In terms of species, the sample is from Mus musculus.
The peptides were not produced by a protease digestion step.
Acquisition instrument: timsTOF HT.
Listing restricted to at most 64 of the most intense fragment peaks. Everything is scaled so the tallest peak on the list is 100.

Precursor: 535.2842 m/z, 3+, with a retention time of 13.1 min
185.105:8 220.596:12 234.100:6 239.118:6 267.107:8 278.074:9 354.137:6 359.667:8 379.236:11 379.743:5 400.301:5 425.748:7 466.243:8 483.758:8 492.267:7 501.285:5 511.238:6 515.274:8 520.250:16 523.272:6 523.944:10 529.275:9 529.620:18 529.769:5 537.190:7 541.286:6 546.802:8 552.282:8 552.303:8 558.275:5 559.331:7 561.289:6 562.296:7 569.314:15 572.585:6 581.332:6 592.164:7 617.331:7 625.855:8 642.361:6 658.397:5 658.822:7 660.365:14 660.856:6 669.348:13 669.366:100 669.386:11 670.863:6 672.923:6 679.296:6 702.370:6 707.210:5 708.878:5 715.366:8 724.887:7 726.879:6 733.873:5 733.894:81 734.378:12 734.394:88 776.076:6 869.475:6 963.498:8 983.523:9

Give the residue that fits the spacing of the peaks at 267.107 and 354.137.
The residue matching the gap of 87.030 is serine (S), residue mass 87.032.

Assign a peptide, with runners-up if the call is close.
HESIHNEVVDRLR
Probability correct: 99%
Alternatives: n/a

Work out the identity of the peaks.
559.331 = y4 | 658.397 = y5 | 379.236 = y6^2 | 569.314 = y9^2 | 625.855 = y10^2 | 669.366 = y11^2 | 733.894 = y12^2 | 267.107 = b2 | 354.137 = b3 | 359.667 = b6^2 | 658.822 = b11^2 | 715.366 = b12^2 | 869.475 = y7-NH3 | 983.523 = y8-NH3 | 492.267 = y8-NH3^2 | 617.331 = y10-NH3^2 | 660.365 = y11-H2O^2 | 660.856 = y11-NH3^2 | 724.887 = y12-H2O^2 | 239.118 = a2 | 529.275 = parent-H2O^3 | 734.394 = y12^2+i